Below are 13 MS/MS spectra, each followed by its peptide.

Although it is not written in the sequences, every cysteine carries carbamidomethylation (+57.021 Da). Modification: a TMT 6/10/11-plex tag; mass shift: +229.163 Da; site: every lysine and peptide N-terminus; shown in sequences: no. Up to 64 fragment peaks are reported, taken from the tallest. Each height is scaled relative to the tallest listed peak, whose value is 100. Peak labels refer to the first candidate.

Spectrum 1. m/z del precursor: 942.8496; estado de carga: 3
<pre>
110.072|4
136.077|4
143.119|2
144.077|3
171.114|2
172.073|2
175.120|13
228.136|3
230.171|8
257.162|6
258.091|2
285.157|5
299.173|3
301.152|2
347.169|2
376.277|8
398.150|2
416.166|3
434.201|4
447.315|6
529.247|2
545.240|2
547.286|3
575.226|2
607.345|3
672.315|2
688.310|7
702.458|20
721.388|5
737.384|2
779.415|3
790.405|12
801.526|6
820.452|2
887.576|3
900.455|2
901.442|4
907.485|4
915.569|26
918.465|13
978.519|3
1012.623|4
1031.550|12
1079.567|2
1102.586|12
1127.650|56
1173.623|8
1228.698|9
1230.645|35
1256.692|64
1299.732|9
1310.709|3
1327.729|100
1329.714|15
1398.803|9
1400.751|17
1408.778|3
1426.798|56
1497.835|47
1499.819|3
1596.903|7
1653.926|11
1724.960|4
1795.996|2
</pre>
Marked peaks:
175.120 y1
347.169 y3
434.201 y4
547.286 y5
790.405 y8
918.465 y9
1031.550 y10
1102.586 y11
1173.623 y12
1230.645 y13
1329.714 y14
1400.751 y15
1499.819 y16
702.458 b2
801.526 b3
915.569 b4
1012.623 b5
1127.650 b6
1256.692 b7
1327.729 b8
1426.798 b9
1497.835 b10
1596.903 b11
1653.926 b12
1724.960 b13
1795.996 b14
900.455 y9-H2O
901.442 y9-NH3
1310.709 b8-NH3
1408.778 b9-H2O
887.576 a4
1228.698 a7
1299.732 a8
1398.803 a9
143.119 int. AV-CO
171.114 int. AV
228.136 int. AVG
299.173 int. IQG
230.171 whole tag
Peptide matches:
#1 KDVNPDEAVAVGAAIQGSVLSGDR - 99%

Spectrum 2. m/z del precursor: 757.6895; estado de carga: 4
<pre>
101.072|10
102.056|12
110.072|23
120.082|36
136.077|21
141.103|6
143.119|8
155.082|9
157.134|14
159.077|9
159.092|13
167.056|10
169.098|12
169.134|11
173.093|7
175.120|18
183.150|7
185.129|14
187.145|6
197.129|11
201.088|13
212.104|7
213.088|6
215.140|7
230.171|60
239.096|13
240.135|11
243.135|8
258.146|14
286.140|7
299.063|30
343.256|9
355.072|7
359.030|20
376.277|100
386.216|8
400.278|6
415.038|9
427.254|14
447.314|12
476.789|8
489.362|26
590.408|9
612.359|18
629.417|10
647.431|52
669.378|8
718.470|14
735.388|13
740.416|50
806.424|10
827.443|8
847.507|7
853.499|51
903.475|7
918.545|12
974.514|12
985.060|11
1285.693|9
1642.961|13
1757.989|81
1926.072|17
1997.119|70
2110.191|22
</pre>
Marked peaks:
376.277 y1
489.362 y2
590.408 y3
647.431 y4
718.470 y5
847.507 y6
918.545 y7
343.256 b1
400.278 b2
612.359 b4
669.378 b5
740.416 b6
853.499 b7
1285.693 b11
1642.961 b12
1757.989 b13
1926.072 b15
1997.119 b16
2110.191 b17
629.417 y4-H2O
141.103 int. PA-CO
155.082 int. GP
157.134 int. AL-CO
159.077 int. GT
169.098 int. PA
173.093 int. AE-CO
185.129 int. AL
187.145 int. TI-CO
197.129 int. TI-H2O
201.088 int. AE
213.088 int. PD
215.140 int. TI
240.135 int. PAA
735.388 int. FDKD
102.056 immonium E
120.082 immonium F
230.171 whole tag
Peptide matches:
#1 LGPDGALVAFDKDPAAIAEAGTIK - 99%

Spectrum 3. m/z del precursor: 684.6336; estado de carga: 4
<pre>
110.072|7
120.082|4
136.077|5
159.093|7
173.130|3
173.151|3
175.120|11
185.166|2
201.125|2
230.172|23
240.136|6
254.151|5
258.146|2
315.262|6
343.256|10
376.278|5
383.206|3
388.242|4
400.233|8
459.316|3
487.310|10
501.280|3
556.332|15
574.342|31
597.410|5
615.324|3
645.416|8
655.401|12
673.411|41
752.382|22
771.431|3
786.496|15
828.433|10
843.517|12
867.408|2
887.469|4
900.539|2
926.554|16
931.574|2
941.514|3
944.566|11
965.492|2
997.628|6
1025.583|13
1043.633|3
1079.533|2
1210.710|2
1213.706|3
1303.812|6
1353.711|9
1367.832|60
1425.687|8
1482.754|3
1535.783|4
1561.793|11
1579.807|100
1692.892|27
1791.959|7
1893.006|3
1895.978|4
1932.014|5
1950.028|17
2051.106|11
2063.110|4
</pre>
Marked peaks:
175.120 y1
400.233 y4
501.280 y5
615.324 y6
752.382 y7
867.408 y8
1353.711 y10
1482.754 y11
1579.807 y12
1692.892 y13
1791.959 y14
1893.006 y15
1950.028 y16
2063.110 y17
388.242 b2
487.310 b3
574.342 b4
673.411 b5
786.496 b6
843.517 b7
944.566 b8
1043.633 b9
383.206 y4-NH3
1561.793 y12-H2O
1932.014 y16-H2O
556.332 b4-H2O
655.401 b5-H2O
926.554 b8-H2O
459.316 a3
645.416 a5
173.130 int. TV-CO
201.125 int. TV
240.136 int. GTV-H2O
258.146 int. GTV
828.433 int. PEKED
965.492 int. PEKEDH
110.072 immonium H
230.172 whole tag
Peptide matches:
#1 TGVSVLGTVLPEKEDHNTPGAR - 99%

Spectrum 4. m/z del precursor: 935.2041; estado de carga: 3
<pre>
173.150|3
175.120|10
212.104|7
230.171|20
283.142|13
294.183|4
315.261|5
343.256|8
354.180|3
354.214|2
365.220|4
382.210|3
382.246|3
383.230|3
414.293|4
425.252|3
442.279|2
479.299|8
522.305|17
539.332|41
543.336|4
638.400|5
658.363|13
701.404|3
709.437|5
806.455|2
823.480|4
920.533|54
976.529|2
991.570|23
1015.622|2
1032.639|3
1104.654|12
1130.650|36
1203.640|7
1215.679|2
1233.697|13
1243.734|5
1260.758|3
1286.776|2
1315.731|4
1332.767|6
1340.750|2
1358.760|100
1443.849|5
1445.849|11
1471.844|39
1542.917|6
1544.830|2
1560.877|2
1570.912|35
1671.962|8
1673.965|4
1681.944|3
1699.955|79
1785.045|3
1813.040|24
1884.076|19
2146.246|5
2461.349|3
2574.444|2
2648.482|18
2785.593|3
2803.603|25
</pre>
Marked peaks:
175.120 y1
442.279 y4
539.332 y5
638.400 y6
709.437 y7
823.480 y8
920.533 y9
991.570 y10
1104.654 y11
1233.697 y12
1332.767 y13
1445.849 y14
1560.877 y15
1673.965 y16
2146.246 y18
2461.349 y21
343.256 b1
414.293 b2
543.336 b3
658.363 b4
1015.622 b5
1130.650 b6
1243.734 b7
1358.760 b8
1471.844 b9
1570.912 b10
1699.955 b11
1813.040 b12
1884.076 b13
425.252 y4-NH3
522.305 y5-NH3
806.455 y8-NH3
1215.679 y12-H2O
1315.731 y13-NH3
1340.750 b8-H2O
1681.944 b11-H2O
315.261 a1
1443.849 a9
1542.917 a10
1671.962 a11
1785.045 a12
2803.603 p
212.104 int. PN
283.142 int. APN
294.183 int. VPP
354.180 int. APNA
365.220 int. AVPP
382.210 int. PNAV
701.404 int. DKDL
230.171 whole tag
Peptide matches:
#1 LAEDKDLDLVEIAPNAVPPVAR - 99%

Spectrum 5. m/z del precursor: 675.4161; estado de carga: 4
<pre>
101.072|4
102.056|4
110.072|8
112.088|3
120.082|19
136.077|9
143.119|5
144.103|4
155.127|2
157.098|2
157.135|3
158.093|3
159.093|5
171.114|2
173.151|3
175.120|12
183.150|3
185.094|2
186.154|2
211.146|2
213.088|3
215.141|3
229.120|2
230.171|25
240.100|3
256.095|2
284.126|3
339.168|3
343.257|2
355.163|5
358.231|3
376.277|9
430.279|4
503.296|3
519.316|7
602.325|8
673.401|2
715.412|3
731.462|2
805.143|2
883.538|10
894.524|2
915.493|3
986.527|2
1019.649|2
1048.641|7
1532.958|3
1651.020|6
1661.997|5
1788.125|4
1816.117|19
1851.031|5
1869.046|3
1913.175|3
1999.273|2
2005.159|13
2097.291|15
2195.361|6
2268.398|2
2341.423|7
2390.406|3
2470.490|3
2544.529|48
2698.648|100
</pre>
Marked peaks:
175.120 y1
503.296 y5
673.401 y7
883.538 y9
1651.020 y14
2341.423 y17
358.231 b1
1048.641 b4
1816.117 b9
1913.175 b10
2097.291 b12
158.093 y1-NH3
1788.125 a9
2698.648 p
101.072 immonium Q
102.056 immonium E
112.088 immonium R-NH3
120.082 immonium F
159.093 immonium W
230.171 whole tag
Peptide matches:
#1 QWFKPLKAEPLAVALSGR - 90%

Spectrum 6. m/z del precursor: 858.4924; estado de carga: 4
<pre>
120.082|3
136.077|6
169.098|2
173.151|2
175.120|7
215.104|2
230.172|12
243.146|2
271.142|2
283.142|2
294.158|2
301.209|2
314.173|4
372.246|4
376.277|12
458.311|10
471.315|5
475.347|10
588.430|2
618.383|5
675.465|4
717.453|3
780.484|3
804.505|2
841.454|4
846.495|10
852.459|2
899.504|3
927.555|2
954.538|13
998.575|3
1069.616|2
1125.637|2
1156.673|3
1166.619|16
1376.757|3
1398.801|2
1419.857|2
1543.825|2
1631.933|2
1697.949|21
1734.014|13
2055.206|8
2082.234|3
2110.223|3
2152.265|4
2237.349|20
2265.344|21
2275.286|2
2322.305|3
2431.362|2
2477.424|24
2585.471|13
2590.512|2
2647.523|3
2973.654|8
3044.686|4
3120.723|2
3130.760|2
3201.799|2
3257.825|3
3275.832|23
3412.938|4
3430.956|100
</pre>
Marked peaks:
175.120 y1
458.311 y4
841.454 y8
954.538 y9
1166.619 y11
1376.757 y13
1734.014 y14
2275.286 y19
2585.471 y22
3130.760 y27
301.209 b1
372.246 b2
471.315 b3
618.383 b4
717.453 b5
846.495 b6
1156.673 b9
1398.801 b11
1697.949 b14
2055.206 b15
2152.265 b16
2265.344 b17
2477.424 b19
2590.512 b20
2647.523 b21
2973.654 b24
3044.686 b25
2237.349 a17
3430.956 p
314.173 int. ELA
120.082 immonium F
230.172 whole tag
Peptide matches:
#1 AAVFVEPGRIELADKPIPDIGPNDALVR - 99%

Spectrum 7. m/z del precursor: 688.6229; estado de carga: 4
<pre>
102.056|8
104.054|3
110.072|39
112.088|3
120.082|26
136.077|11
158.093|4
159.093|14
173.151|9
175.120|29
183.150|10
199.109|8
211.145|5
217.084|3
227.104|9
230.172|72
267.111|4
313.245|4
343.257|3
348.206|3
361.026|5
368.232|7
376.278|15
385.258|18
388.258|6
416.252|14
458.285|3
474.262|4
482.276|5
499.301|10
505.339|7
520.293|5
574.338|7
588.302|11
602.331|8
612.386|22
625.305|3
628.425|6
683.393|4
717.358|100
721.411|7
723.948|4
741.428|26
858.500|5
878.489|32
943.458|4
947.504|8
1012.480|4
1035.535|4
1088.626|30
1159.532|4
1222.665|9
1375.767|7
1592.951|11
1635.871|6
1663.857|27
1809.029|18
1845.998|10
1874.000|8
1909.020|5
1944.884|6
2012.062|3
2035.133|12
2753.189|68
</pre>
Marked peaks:
175.120 y1
385.258 y3
499.301 y4
612.386 y5
741.428 y6
878.489 y7
1088.626 y9
1592.951 y11
1809.029 y13
2035.133 y15
416.252 b1
602.331 b2
717.358 b3
943.458 b5
1159.532 b7
1663.857 b9
1874.000 b11
158.093 y1-NH3
368.232 y3-NH3
482.276 y4-NH3
1012.480 b6-H2O
388.258 a1
574.338 a2
1635.871 a9
1845.998 a11
183.150 int. PL-CO
199.109 int. PE-CO
211.145 int. PL
217.084 int. ES
227.104 int. PE
267.111 int. HE
348.206 int. PLH
505.339 int. FK
721.411 int. SEFK
947.504 int. PESEFK
102.056 immonium E
110.072 immonium H
112.088 immonium R-NH3
120.082 immonium F
159.093 immonium W
230.172 whole tag
Peptide matches:
#1 WWDPESEFKPLHELNPLR - 99%

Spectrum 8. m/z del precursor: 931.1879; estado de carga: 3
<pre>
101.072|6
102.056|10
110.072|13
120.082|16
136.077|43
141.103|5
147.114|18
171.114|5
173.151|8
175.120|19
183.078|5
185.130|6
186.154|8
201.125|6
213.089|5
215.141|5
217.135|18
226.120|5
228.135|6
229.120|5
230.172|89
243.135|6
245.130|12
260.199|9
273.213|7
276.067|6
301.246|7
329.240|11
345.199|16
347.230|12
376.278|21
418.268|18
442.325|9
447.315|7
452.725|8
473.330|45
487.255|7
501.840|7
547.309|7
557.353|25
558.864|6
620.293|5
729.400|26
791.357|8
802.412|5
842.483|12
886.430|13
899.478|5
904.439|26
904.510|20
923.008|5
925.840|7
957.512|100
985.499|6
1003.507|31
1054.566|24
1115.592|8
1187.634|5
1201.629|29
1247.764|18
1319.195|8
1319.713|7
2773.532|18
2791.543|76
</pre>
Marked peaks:
376.278 y1
473.330 y2
501.840 y5(2+)
558.864 y6(2+)
1247.764 y7
345.199 b1
620.293 b3
791.357 b5
904.439 b6
1003.507 b7
1187.634 b9
886.430 b6-H2O
985.499 b7-H2O
2791.543 p
101.072 immonium Q
102.056 immonium E
230.172 whole tag
Peptide matches:
#1 DM[+15.9949]QNGIVLAIEDMNATKPK - 90%

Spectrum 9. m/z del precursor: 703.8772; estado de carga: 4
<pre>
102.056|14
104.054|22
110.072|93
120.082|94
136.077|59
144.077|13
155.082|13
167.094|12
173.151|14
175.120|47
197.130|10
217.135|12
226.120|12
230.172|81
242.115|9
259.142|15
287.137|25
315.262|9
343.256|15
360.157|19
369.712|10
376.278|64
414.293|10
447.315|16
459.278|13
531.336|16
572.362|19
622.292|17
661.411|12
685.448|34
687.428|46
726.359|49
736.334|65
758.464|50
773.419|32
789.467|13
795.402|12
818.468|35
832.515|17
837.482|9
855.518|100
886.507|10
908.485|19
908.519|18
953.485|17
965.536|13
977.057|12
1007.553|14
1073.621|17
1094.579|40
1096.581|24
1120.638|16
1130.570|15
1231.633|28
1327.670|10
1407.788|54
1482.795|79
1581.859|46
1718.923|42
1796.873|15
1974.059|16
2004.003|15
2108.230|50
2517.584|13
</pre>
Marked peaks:
175.120 y1
726.359 y6
953.485 y8
1482.795 y11
1581.859 y12
1718.923 y13
343.256 b1
531.336 b3
687.428 b5
818.468 b6
965.536 b7
1094.579 b8
1231.633 b9
1974.059 b14
315.262 a1
155.082 int. PG
102.056 immonium E
104.054 immonium M
110.072 immonium H
120.082 immonium F
136.077 immonium Y
230.172 whole tag
Peptide matches:
#1 ITSVGMFEHVGKDNLPGYFSR - 99%

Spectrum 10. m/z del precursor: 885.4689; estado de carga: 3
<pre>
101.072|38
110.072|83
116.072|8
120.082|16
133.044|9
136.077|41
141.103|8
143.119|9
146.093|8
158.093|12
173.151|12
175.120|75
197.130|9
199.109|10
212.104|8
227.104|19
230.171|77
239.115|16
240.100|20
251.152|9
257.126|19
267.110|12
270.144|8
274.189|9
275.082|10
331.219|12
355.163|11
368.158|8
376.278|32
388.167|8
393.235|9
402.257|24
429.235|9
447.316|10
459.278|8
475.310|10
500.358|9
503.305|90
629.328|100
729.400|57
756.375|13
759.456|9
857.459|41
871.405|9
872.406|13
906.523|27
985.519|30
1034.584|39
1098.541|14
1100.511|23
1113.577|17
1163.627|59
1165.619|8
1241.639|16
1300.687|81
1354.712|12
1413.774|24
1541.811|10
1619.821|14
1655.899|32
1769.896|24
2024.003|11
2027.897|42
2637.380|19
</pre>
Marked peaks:
175.120 y1
274.189 y2
500.358 y4
759.456 y6
906.523 y7
1034.584 y8
1163.627 y9
1300.687 y10
1413.774 y11
331.219 b1
402.257 b2
503.305 b3
729.400 b5
857.459 b6
985.519 b7
1113.577 b8
1241.639 b9
1354.712 b10
2024.003 b15
158.093 y1-NH3
475.310 a3
199.109 int. TP
227.104 int. PE
239.115 int. HE-CO
251.152 int. LH
257.126 int. QQ
267.110 int. HE
270.144 int. ATP
355.163 int. PEQ
101.072 immonium Q
110.072 immonium H
120.082 immonium F
230.171 whole tag
Peptide matches:
#1 TATPEQQQQLHEQFQMLLVR - 99%

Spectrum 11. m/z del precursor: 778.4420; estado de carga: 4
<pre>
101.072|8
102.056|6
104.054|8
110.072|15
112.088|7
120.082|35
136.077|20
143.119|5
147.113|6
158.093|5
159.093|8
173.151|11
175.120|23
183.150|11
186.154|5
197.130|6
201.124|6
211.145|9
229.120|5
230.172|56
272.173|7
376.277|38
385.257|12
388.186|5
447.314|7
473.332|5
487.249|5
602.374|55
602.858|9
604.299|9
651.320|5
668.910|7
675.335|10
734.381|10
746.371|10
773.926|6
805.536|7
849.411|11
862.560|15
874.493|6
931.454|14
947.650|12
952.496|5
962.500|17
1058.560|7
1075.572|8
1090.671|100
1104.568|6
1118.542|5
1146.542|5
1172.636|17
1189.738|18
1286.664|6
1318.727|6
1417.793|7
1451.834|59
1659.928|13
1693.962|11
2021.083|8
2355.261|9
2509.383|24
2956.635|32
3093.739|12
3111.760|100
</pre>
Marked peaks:
376.277 y1
602.374 y3
1318.727 y7
1417.793 y8
773.926 y9(2+)
1659.928 y10
2021.083 y13
805.536 b3
862.560 b4
1090.671 b6
1189.738 b7
668.910 b8(2+)
1451.834 b9
1693.962 b11
2509.383 b16
201.124 int. ID-CO
229.120 int. ID
102.056 immonium E
120.082 immonium F
230.172 whole tag
Peptide matches:
#1 KFAGIDVFDIEVDEKDPEK - 99%

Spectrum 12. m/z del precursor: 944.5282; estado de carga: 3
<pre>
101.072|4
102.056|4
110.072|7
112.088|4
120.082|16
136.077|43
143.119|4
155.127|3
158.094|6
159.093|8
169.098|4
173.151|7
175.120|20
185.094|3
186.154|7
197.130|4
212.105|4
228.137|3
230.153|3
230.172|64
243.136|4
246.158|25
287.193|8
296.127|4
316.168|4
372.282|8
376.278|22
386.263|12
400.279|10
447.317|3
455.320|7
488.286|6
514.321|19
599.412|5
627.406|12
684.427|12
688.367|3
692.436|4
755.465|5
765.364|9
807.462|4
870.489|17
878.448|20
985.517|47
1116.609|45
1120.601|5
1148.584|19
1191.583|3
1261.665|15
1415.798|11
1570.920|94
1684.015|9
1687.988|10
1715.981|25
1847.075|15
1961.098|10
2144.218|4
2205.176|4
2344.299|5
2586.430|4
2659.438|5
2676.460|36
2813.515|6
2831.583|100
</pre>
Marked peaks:
175.120 y1
246.158 y2
488.286 y4
688.367 y6
1116.609 y10
1570.920 y12
1684.015 y13
1847.075 y14
2205.176 y18
287.193 b1
400.279 b2
514.321 b3
627.406 b4
684.427 b5
755.465 b6
870.489 b7
985.517 b8
1148.584 b9
1261.665 b10
1715.981 b12
2144.218 b16
2344.299 b18
2586.430 b20
158.094 y1-NH3
372.282 a2
599.412 a4
1687.988 a12
2831.583 p
228.137 int. LN
243.136 int. EL
316.168 int. PFA
455.320 int. PK
102.056 immonium E
112.088 immonium R-NH3
120.082 immonium F
136.077 immonium Y
230.172 whole tag
Peptide matches:
#1 GLNLGADDYLPKPFAIAELEAR - 99%

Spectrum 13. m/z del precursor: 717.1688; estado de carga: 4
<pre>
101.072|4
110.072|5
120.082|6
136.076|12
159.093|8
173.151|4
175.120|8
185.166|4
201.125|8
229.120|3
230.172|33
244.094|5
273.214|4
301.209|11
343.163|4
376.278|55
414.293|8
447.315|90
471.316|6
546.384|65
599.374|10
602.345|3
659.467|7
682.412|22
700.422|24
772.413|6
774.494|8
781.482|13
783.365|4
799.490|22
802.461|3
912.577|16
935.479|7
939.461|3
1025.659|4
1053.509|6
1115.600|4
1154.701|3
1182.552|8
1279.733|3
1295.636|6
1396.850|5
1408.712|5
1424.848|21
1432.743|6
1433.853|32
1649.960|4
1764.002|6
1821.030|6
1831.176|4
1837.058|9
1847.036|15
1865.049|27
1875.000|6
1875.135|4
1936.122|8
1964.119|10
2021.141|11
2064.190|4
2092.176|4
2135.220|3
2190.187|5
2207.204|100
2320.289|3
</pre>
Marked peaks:
376.278 y1
447.315 y2
546.384 y3
659.467 y4
774.494 y5
301.209 b1
414.293 b2
471.316 b3
599.374 b4
700.422 b5
799.490 b6
912.577 b7
1025.659 b8
1154.701 b9
1424.848 b11
1649.960 b14
1764.002 b16
1865.049 b17
1964.119 b18
2021.141 b19
2092.176 b20
2207.204 b21
2320.289 b22
682.412 b5-H2O
781.482 b6-H2O
1847.036 b17-H2O
2190.187 b21-NH3
273.214 a1
1396.850 a11
1837.058 a17
1936.122 a18
2064.190 a20
201.125 int. TV
229.120 int. DI
244.094 int. EN
343.163 int. VGAD
101.072 immonium Q
230.172 whole tag
Peptide matches:
#1 ALGQTVLIENRPGAGGTVGADIVAK - 99%

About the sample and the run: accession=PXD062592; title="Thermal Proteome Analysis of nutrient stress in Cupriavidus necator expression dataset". Biological source: Cupriavidus necator H16. The study examines how Cupriavidus necator H16 responds to nitrogen limitation, which induces PHA bioplastic production. Cells were grown 48 h in minimal gluconate medium with full or limited ammonium. They were compared by expression proteomics and by TMT-labelled thermal proteome profiling of intact cells across a heat gradient. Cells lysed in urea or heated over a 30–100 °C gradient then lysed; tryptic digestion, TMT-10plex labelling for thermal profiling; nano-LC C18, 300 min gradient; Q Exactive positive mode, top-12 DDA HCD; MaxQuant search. Proteins were subjected to digestion with trypsin. The peptides were measured on Q Exactive. Note that fragments of known charge are reported as if singly charged.